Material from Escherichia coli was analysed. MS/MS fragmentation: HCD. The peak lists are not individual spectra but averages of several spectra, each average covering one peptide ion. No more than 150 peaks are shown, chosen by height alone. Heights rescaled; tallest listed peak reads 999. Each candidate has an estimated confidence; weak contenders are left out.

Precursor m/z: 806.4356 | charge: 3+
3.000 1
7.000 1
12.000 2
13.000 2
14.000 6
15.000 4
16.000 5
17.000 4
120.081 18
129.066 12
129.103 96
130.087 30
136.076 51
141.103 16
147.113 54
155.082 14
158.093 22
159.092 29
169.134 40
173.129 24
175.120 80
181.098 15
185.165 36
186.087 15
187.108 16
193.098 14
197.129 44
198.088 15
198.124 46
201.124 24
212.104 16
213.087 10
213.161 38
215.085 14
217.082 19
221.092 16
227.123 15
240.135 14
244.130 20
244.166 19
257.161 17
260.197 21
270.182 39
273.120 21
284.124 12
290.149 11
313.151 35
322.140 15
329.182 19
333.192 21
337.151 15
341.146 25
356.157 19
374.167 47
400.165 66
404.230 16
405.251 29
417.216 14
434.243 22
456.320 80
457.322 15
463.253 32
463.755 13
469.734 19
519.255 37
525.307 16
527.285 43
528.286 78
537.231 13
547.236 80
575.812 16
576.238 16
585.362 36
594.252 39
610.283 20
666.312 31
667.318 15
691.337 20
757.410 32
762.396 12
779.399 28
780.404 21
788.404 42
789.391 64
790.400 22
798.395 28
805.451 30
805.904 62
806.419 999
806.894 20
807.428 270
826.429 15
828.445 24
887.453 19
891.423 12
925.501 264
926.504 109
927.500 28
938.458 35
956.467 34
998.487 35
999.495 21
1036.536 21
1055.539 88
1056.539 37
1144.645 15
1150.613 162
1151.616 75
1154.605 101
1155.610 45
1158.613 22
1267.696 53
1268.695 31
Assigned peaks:
147.113,y1 +K
260.197,y2 +I
456.320,y4 +PV
585.362,y5 +E
757.410,y7 +GD
828.445,y8 +A
925.501,y9 +P
463.253,y9^2
527.285,y10^2 +Q
1150.613,y11 +P
575.812,y11^2
329.182,b3 +KEA
525.307,b5 +PV
798.395,b8 +SGE
956.467,b10 +GT
1055.539,b11 +V
1154.605,b12 +V
1267.696,b13 +I
129.103,y1-H2O
130.087,y1-NH3
1036.536,y10-NH3
240.135,b2-H2O
938.458,b10-H2O
469.734,b10-H2O^2
129.066,AG internal
169.134,PV-CO internal
173.129,TV-CO internal
185.165,VI-CO internal
187.108,VS internal
197.129,PV internal
201.124,TV internal
213.161,VI internal
244.130,VSG internal
341.146,PAGD internal
457.322,y4 isotope
463.755,y9^2 isotope
926.504,y9 isotope
927.500,y9 2nd isotope
1056.539,b11 isotope
1151.616,y11 isotope
1155.610,b12 isotope
1268.695,b13 isotope
Suggested sequence: KEAPVSGEGTVVIPQPAGDEPVIK
Confidence in the match: secure
Share of listed intensity explained: 40%